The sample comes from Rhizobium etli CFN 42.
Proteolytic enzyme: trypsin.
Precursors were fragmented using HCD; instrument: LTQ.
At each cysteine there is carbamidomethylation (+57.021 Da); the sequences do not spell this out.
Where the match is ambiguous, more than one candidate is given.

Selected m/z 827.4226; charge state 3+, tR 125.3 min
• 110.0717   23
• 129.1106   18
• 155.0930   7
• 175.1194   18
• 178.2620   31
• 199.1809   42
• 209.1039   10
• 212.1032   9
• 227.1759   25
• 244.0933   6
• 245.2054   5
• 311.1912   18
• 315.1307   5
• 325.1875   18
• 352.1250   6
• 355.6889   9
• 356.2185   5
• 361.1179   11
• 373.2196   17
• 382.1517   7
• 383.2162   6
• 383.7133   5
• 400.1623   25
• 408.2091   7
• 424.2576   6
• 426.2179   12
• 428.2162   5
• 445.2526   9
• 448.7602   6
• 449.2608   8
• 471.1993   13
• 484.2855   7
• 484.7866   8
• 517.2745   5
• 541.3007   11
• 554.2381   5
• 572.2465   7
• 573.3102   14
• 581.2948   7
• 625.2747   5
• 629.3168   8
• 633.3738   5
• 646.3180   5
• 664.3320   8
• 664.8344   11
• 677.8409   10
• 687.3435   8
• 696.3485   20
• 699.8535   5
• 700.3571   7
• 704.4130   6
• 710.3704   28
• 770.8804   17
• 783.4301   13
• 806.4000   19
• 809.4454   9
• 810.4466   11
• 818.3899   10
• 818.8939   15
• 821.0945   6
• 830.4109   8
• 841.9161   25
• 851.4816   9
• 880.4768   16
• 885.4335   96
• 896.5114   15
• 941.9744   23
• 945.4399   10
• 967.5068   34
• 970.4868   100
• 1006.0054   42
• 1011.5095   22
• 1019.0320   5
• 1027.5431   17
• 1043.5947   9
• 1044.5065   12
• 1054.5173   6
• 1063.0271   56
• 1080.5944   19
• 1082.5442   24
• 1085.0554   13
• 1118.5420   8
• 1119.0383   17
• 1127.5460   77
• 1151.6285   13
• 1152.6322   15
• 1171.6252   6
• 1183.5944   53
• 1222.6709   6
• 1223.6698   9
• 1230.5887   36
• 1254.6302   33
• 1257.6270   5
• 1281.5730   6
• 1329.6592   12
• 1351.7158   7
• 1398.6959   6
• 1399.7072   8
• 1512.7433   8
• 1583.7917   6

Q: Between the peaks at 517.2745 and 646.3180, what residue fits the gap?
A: The step is 129.0435; glutamate (E) has residue mass 129.0426 and matches it.

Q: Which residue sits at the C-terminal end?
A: R, arginine.

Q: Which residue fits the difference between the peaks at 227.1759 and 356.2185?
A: They sit 129.0426 apart, and that matches glutamate (E) (residue mass 129.0426).

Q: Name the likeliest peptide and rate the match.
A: LLENAGISAAWARPPSAEEVNER (99%)

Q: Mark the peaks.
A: 175.1194 (y1); 199.1809 (a2); 227.1759 (b2); 315.1307 (internal ENA); 356.2185 (b3); 428.2162 (internal LENA); 517.2745 (y4); 541.3007 (b5); 581.2948 (b6-NH3); 646.3180 (y5); 677.8409 (y12(2+)); 770.8804 (y13(2+)); 806.4000 (y14(2+)); 841.9161 (y15(2+)); 885.4335 (y16(2+)); 941.9744 (y17(2+)); 970.4868 (y18(2+)); 1006.0054 (y19(2+)); 1054.5173 (y20-NH3(2+)); 1063.0271 (y20(2+)); 1118.5420 (y21-H2O(2+)); 1119.0383 (y21-NH3(2+))

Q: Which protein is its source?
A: ATP-dependent RNA helicase protein (deaD, Q2K875), residues 359 to 381.

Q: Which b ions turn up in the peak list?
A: b2, b3 and b5.